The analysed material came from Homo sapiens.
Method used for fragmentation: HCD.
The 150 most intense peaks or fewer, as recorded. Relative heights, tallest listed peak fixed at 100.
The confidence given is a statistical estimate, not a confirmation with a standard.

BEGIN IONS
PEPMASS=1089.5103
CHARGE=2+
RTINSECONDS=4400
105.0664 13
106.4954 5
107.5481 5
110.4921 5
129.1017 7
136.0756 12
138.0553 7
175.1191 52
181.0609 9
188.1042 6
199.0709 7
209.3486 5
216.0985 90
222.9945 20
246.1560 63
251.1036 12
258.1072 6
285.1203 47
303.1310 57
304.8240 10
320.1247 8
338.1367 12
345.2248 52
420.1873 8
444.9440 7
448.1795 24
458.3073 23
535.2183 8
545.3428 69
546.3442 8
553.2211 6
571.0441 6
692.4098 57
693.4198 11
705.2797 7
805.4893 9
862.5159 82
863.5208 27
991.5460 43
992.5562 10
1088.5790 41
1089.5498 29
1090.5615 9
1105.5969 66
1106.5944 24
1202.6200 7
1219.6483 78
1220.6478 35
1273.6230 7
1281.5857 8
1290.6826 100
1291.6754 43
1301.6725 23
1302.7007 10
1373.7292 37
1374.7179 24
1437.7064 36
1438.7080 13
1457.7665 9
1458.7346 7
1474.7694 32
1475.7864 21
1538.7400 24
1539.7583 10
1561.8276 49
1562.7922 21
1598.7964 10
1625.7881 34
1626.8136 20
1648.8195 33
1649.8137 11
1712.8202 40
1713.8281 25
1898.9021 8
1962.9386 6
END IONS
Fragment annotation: 136.0756 is immonium Y, 175.1191 is y1, 188.1042 is a2, 199.0709 is b2-17, 216.0985 is b2, 246.1560 is y2, 251.1036 is int. SY, 285.1203 is b3-18, 303.1310 is b3, 320.1247 is int. TM(ox)A, 338.1367 is int. SYS, 345.2248 is y3, 448.1795 is b4-18, 458.3073 is y4, 535.2183 is b5-18, 545.3428 is y5, 546.3442 is y5+i, 553.2211 is b5, 692.4098 is y6, 805.4893 is y7, 862.5159 is y8, 863.5208 is y8+i, 991.5460 is y9, 992.5562 is y9+i, 1105.5969 is y10, 1106.5944 is y10+i, 1202.6200 is y11-17, 1219.6483 is y11, 1220.6478 is y11+i, 1290.6826 is y12, 1291.6754 is y12+i, 1437.7064 is y13, 1438.7080 is y13+i, 1474.7694 is y14-64, 1538.7400 is y14, 1625.7881 is y15, 1648.8195 is y16-64, 1649.8137 is y16-64+i, 1712.8202 is y16, 1713.8281 is y16+i, 1962.9386 is y18
Candidate sequences:
1. SQSYSSTM(ox)ANNEGLFSLVAR (near certain)
PTMs: oxidation on M8 | Formula: C91H144N26O34S | Observed mass: 2177.006 Da